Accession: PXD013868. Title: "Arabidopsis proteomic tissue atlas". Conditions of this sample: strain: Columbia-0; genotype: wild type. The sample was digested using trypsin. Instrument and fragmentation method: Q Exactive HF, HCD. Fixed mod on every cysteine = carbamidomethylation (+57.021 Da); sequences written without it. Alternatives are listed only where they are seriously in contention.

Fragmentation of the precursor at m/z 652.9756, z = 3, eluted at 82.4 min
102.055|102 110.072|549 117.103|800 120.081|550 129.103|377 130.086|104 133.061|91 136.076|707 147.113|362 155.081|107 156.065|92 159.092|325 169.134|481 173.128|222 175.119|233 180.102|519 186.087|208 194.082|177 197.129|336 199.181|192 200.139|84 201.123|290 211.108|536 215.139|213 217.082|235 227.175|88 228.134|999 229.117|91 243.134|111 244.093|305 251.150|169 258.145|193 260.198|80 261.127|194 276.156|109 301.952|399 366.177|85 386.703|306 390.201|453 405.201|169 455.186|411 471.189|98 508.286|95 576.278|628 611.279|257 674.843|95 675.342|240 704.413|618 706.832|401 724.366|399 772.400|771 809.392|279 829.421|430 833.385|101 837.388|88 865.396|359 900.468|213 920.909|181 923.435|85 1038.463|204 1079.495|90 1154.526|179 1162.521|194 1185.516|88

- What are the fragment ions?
  147.113  y1
276.156  y2
390.201  y3
576.278  y4
675.342  y5
772.400  y6
386.703  y6++
829.421  y7
1162.521  y10
706.832  y12++
865.396  y14++
228.134  b2
1185.516  b10
129.103  y1-H2O
130.086  y1-NH3
258.145  y2-H2O
920.909  y15-NH3++
211.108  b2-NH3
200.139  a2
155.081  internal GP
169.134  internal PV-CO
197.129  internal PV
201.123  internal ID-CO
229.117  internal ID
244.093  internal NE
251.150  internal HI
366.177  internal HID
455.186  internal WMH
102.055  E immonium
110.072  H immonium
159.092  W immonium

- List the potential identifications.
  VQWMHIDM[+15.9949]AGPVWNEK (99%)